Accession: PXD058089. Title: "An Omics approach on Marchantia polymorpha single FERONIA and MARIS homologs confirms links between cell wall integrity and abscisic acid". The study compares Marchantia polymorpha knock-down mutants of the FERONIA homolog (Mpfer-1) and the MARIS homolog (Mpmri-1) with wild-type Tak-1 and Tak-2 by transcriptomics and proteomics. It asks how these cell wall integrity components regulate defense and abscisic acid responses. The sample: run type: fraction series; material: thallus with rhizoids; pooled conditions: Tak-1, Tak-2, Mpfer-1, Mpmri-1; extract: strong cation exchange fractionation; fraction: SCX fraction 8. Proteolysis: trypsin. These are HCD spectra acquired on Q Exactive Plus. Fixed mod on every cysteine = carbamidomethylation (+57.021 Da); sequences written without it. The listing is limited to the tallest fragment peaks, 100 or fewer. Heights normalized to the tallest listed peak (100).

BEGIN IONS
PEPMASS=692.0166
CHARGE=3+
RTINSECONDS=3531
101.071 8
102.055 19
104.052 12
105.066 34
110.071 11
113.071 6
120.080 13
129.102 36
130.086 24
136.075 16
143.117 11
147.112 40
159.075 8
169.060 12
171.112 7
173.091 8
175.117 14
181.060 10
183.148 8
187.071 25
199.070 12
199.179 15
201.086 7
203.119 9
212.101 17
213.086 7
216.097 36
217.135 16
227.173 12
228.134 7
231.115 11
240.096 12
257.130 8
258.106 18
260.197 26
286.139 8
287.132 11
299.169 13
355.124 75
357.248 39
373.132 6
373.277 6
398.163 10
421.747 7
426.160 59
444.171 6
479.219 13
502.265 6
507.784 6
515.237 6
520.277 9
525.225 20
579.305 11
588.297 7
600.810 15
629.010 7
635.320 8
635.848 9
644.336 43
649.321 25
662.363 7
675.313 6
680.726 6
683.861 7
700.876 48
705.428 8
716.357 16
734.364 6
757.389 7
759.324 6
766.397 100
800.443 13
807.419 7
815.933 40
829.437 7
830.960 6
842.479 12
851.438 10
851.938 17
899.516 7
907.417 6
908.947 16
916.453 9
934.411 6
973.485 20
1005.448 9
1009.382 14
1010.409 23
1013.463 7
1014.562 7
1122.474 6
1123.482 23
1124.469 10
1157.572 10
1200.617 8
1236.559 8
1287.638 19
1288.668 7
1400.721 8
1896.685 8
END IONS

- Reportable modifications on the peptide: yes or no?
  No reportable modification.

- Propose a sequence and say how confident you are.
  EGADAVMLSGETAHGKYPLK
How sure: high, 99%
Also possible: none close

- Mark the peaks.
  m/z 147.112: y1 +K
m/z 260.197: y2 +L
m/z 357.248: y3 +P
m/z 705.428: y6 +GKY
m/z 842.479: y7 +H
m/z 421.747: y7^2
m/z 1014.562: y9 +TA
m/z 507.784: y9^2
m/z 1200.617: y11 +GE
m/z 600.810: y11^2
m/z 1287.638: y12 +S
m/z 644.336: y12^2
m/z 1400.721: y13 +L
m/z 700.876: y13^2
m/z 766.397: y14^2 +M
m/z 815.933: y15^2 +V
m/z 851.438: y16^2 +A
m/z 908.947: y17^2 +D
m/z 187.071: b2 +EG
m/z 258.106: b3 +A
m/z 373.132: b4 +D
m/z 444.171: b5 +A
m/z 129.102: y1-H2O
m/z 130.086: y1-NH3
m/z 635.320: y12-H2O^2
m/z 757.389: y14-H2O^2
m/z 807.419: y15-NH3^2
m/z 169.060: b2-H2O
m/z 240.096: b3-H2O
m/z 355.124: b4-H2O
m/z 426.160: b5-H2O
m/z 525.225: b6-H2O
m/z 102.055: a1
m/z 159.075: a2
m/z 143.117: internal-AV-CO
m/z 171.112: internal-AV
m/z 173.091: internal-TA
m/z 203.119: internal-VM-CO
m/z 231.115: internal-VM
m/z 286.139: internal-DAV
m/z 104.052: M immonium
m/z 110.071: H immonium
m/z 136.075: Y immonium
m/z 851.938: y16^2 iso1

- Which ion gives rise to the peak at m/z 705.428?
  Peak at m/z 705.428, assigned y6: the last 6 residues (GKYPLK), charge 1+.

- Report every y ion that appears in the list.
  y1, y2, y3, y6, y7, y9, y11, y12, y13, y14, y15, y16 and y17.

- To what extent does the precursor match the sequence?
  The calculated value is m/z 692.0140, and the resulting error is +3.8 ppm.